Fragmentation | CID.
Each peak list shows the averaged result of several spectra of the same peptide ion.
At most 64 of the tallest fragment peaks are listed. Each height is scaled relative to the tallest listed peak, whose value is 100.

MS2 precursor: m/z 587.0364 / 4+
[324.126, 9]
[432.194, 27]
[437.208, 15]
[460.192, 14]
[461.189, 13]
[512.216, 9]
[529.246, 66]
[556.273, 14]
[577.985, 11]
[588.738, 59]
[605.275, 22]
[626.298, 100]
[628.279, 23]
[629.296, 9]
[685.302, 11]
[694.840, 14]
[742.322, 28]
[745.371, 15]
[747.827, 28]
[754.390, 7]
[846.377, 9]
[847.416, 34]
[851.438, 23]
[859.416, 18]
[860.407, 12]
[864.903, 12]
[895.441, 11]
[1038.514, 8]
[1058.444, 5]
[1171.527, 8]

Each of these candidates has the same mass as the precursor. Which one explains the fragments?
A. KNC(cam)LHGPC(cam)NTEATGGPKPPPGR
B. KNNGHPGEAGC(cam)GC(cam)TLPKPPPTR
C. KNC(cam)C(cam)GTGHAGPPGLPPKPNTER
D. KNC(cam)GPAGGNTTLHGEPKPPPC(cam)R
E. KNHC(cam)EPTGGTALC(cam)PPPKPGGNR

(D)
b and y ions matched to peaks: 1 for A, 0 for B, 1 for C, 17 for D and 1 for E.

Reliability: confident
Fragment matches: 626.298 (y5), 529.246 (y4), 742.322 (b8), 747.827 (b15^2), 432.194 (y3), 628.279 (b6), 851.438 (y7), 859.416 (y16^2), 745.371 (y13^2), 437.208 (internal-LHGE), 460.192 (b4), 694.840 (y12^2), 860.407 (b17^2), 685.302 (b7), 512.216 (y4-NH3), 629.296 (y18^3), 324.126 (internal-HGE), 1171.527 (b12), 754.390 (y6), 1058.444 (b11)